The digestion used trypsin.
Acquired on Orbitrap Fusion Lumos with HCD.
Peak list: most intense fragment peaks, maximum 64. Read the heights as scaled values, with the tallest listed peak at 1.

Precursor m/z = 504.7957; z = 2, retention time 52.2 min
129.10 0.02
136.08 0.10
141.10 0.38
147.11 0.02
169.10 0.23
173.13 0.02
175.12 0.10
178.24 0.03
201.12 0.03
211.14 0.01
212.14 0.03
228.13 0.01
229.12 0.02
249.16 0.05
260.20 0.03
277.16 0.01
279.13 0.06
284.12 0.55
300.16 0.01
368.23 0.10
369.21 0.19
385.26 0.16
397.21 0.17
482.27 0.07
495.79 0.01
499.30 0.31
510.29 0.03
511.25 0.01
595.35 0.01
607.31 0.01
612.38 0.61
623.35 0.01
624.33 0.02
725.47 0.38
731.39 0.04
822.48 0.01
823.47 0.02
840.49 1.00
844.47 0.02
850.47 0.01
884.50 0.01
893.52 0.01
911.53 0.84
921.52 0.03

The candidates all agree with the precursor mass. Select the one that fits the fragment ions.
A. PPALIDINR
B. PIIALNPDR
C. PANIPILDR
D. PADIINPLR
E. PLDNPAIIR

D, peptide PADIINPLR. The matched b and y ions number 2 for A, 3 for B, 4 for C, 12 for D and 3 for E.

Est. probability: 99%
Annotated peaks: a(2) 141.10, b(2) 169.10, y(1) 175.12, int DI-CO 201.12, int PL 211.14, int IN 228.13, int DI 229.12, b(3) 284.12, int ADI 300.16, y(3)-NH3 368.23, a(4) 369.21, y(3) 385.26, b(4) 397.21, y(4)-NH3 482.27, precursor-H2O++ 495.79, y(4) 499.30, b(5) 510.29, y(5)-NH3 595.35, b(6)-NH3 607.31, y(5) 612.38, b(6) 624.33, y(6) 725.47, y(7)-H2O 822.48, y(7)-NH3 823.47, y(7) 840.49, y(8)-H2O 893.52, y(8) 911.53